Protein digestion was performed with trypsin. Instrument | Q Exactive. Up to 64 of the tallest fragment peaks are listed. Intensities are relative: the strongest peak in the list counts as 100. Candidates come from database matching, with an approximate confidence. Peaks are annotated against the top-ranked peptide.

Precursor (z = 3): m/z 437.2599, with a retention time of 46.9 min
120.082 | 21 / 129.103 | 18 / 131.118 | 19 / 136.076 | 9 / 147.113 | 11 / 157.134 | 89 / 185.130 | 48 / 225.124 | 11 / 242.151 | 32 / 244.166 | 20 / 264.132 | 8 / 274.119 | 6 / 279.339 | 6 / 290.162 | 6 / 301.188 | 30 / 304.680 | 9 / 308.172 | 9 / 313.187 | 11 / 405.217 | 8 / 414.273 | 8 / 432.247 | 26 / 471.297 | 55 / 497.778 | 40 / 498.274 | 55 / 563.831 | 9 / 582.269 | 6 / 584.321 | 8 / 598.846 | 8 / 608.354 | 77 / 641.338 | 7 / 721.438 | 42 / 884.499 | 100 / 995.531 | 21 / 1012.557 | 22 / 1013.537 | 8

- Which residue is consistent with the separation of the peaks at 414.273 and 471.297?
  Observed 57.024, residue mass 57.021, matched to glycine (G).

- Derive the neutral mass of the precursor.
  First m/z − 1.00728, then × 3: 1308.758 Da.

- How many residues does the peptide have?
  It has 12 residues.

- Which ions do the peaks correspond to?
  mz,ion
147.11,y(1) +K
244.17,y(2) +P
301.19,y(3) +G
414.27,y(4) +I
471.30,y(5) +G
608.35,y(6) +H
304.68,y(6)^2
721.44,y(7) +I
884.50,y(8) +Y
1012.56,y(9) +Q
598.85,y(11)^2 +AL
185.13,b(2) +IA
129.10,y(1)-18
995.53,y(9)-17
498.27,y(9)-17^2
157.13,a(2)
242.15,internal LQ
308.17,internal IHG
313.19,internal ALQ
405.22,internal LQY
136.08,Y immonium

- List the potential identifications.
  IALQYIHGIGPK [firm]

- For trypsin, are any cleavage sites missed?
  Zero.

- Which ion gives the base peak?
  m/z 884.499 is labelled y(8), which refers to the last 8 residues (YIHGIGPK), charge 1+.